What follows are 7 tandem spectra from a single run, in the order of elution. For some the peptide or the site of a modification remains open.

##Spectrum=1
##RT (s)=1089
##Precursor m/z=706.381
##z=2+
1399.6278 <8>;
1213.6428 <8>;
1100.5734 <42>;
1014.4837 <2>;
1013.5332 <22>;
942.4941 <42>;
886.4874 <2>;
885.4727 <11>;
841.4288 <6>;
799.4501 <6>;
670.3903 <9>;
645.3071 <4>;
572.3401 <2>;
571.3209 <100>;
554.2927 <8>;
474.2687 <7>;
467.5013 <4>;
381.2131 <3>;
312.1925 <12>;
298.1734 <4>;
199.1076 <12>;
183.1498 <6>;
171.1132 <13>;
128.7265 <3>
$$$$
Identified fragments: 474.27 is y(4) | 571.32 is y(5) +P | 670.39 is y(6) +V | 885.47 is y(8) +SQ | 942.49 is y(9) +G | 1013.53 is y(10) +A | 1100.57 is y(11) +S | 1213.64 is y(12) +L | 199.11 is b(2) +TP | 312.19 is b(3) +L | 841.43 is b(9) | 554.29 is y(5)-NH3 | 381.21 is b(4)-H2O | 171.11 is a(2) | 298.17 is int PLS
Leading candidate: TPLSAGSQVPPTTR, 0.99
Measured neutral mass: 1410.747 Da

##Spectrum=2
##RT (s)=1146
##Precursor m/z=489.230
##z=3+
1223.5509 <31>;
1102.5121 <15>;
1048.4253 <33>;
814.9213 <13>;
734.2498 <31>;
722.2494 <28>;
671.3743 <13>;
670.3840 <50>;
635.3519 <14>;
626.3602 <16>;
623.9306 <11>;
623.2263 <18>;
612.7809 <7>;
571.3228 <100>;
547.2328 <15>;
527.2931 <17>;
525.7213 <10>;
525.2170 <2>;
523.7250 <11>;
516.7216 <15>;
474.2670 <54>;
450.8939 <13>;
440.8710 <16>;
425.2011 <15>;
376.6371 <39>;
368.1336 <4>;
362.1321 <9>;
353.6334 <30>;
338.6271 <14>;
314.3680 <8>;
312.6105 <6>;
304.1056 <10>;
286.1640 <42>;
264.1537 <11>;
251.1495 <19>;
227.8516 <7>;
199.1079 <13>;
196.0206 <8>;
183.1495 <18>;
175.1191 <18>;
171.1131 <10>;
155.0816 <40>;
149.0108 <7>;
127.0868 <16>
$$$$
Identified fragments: -
Leading candidate: unassigned
Measured neutral mass: 1464.668 Da

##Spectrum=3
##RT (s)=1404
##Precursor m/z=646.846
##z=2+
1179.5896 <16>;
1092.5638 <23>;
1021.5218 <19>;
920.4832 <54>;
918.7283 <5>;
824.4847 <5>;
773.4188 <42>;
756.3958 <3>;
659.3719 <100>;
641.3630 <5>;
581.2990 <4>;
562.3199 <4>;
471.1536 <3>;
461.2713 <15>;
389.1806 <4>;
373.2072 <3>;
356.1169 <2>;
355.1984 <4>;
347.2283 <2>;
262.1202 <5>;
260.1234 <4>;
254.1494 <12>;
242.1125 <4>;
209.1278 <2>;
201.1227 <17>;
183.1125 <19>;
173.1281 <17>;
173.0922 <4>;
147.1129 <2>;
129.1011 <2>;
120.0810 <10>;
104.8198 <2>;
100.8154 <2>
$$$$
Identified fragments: -
Leading candidate: unidentified
Measured neutral mass: 1291.677 Da

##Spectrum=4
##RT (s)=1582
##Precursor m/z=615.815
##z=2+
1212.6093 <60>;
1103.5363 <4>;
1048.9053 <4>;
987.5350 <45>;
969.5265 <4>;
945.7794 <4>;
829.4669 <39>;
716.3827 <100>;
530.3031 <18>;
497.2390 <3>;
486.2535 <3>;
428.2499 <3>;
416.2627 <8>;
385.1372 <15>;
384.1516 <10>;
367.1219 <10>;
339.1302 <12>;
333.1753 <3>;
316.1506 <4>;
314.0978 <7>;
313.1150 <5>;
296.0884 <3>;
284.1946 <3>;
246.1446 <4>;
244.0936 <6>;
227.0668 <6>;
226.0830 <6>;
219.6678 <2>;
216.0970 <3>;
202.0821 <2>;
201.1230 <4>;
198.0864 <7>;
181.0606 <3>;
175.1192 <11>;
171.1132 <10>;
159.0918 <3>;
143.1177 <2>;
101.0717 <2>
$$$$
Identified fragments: 175.12 is y(1) +R | 416.26 is y(3) +LQ | 530.30 is y(4) +N | 716.38 is y(5) +W | 829.47 is y(6) +I | 987.54 is y(8) +SA | 244.09 is b(2) +QD | 969.53 is y(8)-H2O | 226.08 is b(2)-H2O | 227.07 is b(2)-NH3 | 313.12 is b(3)-H2O | 314.10 is b(3)-NH3 | 384.15 is b(4)-H2O | 385.14 is b(4)-NH3 | 497.24 is b(5)-H2O | 101.07 is a(1) | 216.10 is a(2) | 159.09 is immonium W
Leading candidate: QDSAIWNLQR, 0.98
Measured neutral mass: 1229.615 Da

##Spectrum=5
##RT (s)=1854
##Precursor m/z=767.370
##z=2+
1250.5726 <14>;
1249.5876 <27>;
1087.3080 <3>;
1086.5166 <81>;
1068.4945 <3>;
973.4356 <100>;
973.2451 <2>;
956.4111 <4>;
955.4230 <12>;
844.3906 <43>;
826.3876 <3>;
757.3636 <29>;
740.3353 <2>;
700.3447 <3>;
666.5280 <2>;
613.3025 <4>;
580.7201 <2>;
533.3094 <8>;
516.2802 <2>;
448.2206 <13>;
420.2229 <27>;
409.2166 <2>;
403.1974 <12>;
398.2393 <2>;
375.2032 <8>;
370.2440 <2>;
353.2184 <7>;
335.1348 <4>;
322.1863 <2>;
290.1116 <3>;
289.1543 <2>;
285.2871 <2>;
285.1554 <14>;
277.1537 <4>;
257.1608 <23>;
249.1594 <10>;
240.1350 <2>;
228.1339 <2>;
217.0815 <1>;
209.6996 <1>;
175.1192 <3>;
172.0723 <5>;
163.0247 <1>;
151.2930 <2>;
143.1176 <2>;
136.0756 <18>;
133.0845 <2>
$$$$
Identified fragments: 175.12 is y(1) +R | 322.19 is y(2) +F | 409.22 is y(3) +S | 613.30 is y(5) +GF | 700.34 is y(6) +S | 757.36 is y(7) +G | 844.39 is y(8) +S | 973.44 is y(9) +E | 1086.52 is y(10) +L | 1249.59 is y(11) +Y | 172.07 is b(3) +GGG | 285.16 is b(4) +L | 448.22 is b(5) +Y | 740.34 is y(7)-NH3 | 826.39 is y(8)-H2O | 955.42 is y(9)-H2O | 956.41 is y(9)-NH3 | 1068.49 is y(10)-H2O | 257.16 is a(4) | 420.22 is a(5) | 217.08 is int ES | 228.13 is int GGL | 249.16 is int LY-CO | 277.15 is int LY | 136.08 is immonium Y
Leading candidate: GGGLYLESGSGFSFR, 0.99
Measured neutral mass: 1532.725 Da

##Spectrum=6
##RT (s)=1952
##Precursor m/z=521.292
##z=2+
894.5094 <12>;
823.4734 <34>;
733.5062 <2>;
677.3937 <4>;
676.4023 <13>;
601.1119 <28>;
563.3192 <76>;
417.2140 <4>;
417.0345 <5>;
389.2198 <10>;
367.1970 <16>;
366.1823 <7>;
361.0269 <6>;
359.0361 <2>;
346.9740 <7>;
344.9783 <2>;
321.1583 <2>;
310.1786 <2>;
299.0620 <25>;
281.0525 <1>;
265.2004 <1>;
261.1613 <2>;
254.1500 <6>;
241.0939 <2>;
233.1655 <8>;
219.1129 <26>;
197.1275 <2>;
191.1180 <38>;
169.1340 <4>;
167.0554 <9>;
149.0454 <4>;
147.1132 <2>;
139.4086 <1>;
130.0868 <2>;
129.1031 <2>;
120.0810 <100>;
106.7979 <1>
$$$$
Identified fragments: 147.11 is y(1) +K | 310.18 is y(2) +Y | 367.20 is y(3) +G | 563.32 is y(5) +PV | 676.40 is y(6) +L | 823.47 is y(7) +F | 894.51 is y(8) +A | 219.11 is b(2) +FA | 366.18 is b(3) +F | 129.10 is y(1)-H2O | 130.09 is y(1)-NH3 | 191.12 is a(2) | 169.13 is int PV-CO | 197.13 is int PV | 233.17 is int FL-CO | 254.15 is int PVG | 261.16 is int FL | 417.21 is int PVGY | 120.08 is immonium F
Leading candidate: FAFLPVGYK, 0.98
Measured neutral mass: 1040.569 Da

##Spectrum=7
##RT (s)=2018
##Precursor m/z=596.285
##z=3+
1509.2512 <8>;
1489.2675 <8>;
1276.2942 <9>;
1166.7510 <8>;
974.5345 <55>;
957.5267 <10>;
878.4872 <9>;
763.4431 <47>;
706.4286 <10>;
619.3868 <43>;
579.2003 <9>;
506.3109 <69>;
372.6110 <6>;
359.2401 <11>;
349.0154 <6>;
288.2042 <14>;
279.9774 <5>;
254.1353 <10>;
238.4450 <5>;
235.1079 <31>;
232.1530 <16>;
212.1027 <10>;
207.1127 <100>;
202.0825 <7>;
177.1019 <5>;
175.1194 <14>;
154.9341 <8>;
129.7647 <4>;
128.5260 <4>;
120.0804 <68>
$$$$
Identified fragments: 175.12 is y(1) +R | 288.20 is y(2) +I | 359.24 is y(3) +A | 506.31 is y(4) +F | 619.39 is y(5) +L | 706.43 is y(6) +S | 763.44 is y(7) +G | 974.53 is y(9) +PN | 235.11 is b(2) +SF | 957.53 is y(9)-NH3 | 207.11 is a(2) | 202.08 is int SGG | 212.10 is int PN | 120.08 is immonium F
Leading candidate: SFSGGFDDPNGSLFAIR, 0.99
Measured neutral mass: 1785.833 Da

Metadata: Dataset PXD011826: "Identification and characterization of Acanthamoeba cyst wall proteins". Sample origin: Acanthamoeba castellanii str. Neff. Cysts bead-beaten, cyst walls purified on Percoll gradient and membrane filtration, reduced, alkylated, trypsin or chymotrypsin digestion; C18 nanoUPLC, 2-40% ACN gradient 40 or 90 min, Q Exactive or Q Exactive HF, data-dependent. Proteins were cut into peptides with trypsin.